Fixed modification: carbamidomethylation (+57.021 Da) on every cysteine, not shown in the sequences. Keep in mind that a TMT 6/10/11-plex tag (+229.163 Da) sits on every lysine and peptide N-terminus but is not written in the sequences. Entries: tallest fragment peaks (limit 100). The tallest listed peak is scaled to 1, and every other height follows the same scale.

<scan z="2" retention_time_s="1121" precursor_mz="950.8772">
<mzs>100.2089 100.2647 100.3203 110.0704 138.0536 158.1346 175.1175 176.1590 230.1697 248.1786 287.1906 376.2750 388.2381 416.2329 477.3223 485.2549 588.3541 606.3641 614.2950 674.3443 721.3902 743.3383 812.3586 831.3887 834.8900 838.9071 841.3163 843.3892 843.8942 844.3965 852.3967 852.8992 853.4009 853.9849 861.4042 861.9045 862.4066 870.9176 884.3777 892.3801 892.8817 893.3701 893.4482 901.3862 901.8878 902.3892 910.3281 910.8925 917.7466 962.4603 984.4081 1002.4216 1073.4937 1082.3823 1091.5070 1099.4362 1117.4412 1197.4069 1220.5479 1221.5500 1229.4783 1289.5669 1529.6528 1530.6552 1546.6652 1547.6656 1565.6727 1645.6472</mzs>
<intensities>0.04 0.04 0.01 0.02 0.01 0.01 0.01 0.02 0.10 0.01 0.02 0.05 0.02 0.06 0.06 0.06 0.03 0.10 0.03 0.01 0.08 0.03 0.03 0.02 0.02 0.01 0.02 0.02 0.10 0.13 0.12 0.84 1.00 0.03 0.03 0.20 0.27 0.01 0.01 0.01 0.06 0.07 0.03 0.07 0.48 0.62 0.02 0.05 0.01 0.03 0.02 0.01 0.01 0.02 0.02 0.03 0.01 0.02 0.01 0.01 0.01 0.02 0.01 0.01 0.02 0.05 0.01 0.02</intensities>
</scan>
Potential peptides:
* GES[+79.9663]EES[+79.9663]GDDETK (firm, 99%)
Chemical formula: C64[13C]8H117N15[15N]2O38P2
Precursor mass error: -1.6 ppm
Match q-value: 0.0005
Source protein: Protein phosphatase 1 regulatory subunit 7 (ppp1r7, Q32PL1)
Position in protein: 18-29
Observed mass: 1899.740 Da
Residues the ladder does not order: S3-E5, S6-D8
Assigned peaks:
y1+	376.2750
y2+	477.3223
y3+	606.3641
y4+	721.3902
b1+	287.1906
b2+	416.2329
b5+	841.3163
y3-H2O+	588.3541
y7-H3PO4+	962.4603
y8-H3PO4+	1091.5070
y9-H3PO4+	1220.5479
b3-H3PO4+	485.2549
b4-H3PO4+	614.2950
b5-H3PO4+	743.3383
b6-H3PO4+	910.3281
b8-H3PO4+	1082.3823
b9-H3PO4+	1197.4069
a2+	388.2381
precursor-H3PO4++	901.8878
whole tag	230.1697
precursor-H3PO4++ isotope	902.3892
y9-H3PO4+ isotope	1221.5500

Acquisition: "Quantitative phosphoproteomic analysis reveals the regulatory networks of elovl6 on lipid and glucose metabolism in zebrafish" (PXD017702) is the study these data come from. Source species: Danio rerio. Conditions of this sample: material: liver; extract: IMAC phosphopeptide enrichment; tmt mix: wild type and elovl6 knockout livers. The digesting enzyme was trypsin. Fragmentation: HCD; instrument: Q Exactive Plus.